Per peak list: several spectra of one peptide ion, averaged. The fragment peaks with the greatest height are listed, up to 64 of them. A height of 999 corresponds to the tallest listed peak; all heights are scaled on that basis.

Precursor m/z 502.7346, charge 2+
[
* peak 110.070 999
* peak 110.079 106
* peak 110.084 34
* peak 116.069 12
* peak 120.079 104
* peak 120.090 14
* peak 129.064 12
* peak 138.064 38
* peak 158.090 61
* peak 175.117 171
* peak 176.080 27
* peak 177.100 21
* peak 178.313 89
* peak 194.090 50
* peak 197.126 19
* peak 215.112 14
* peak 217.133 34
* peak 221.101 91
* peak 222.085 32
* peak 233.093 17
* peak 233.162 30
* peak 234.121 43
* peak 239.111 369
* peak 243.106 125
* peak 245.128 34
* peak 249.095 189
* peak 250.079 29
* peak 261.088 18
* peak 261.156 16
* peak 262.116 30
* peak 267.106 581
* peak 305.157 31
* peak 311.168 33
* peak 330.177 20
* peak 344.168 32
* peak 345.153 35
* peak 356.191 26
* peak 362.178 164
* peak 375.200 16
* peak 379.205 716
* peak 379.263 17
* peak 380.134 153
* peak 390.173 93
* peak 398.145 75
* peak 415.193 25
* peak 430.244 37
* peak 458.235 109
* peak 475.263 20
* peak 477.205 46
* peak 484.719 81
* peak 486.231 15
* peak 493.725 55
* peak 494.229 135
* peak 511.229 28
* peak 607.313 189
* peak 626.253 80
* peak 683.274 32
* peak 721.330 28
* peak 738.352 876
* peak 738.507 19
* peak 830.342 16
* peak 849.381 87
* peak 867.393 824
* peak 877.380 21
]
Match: HEMLDGFR - 99%
PTMs: none; Molecular formula: C43H65N13O13S; Matched intensity: 81%; Cleavages seen: 7 of 7; Source protein: DNA protection during starvation protein (dps, P0ABT2); Taxon: Escherichia coli; Residues the ladder does not order: none
Fragment assignments:
mz,ion
110.07,imm(H)
120.08,imm(F)
158.09,y1-17
175.12,y1
217.13,int(ML-28)
233.09,int(EM-28)
239.11,a2
245.13,int(ML)
249.10,b2-18
261.09,int(EM)
267.11,b2
305.16,y2-17
362.18,y3-17
379.21,y3
380.13,b3-18
398.15,b3
477.21,y4-17
493.73,precursor-18^2
494.23,y4
511.23,b4
607.31,y5
626.25,b5
683.27,b6
721.33,y6-17
738.35,y6
830.34,b7
849.38,y7-18
867.39,y7

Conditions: The origin of the sample is Escherichia coli. Acquired with HCD fragmentation.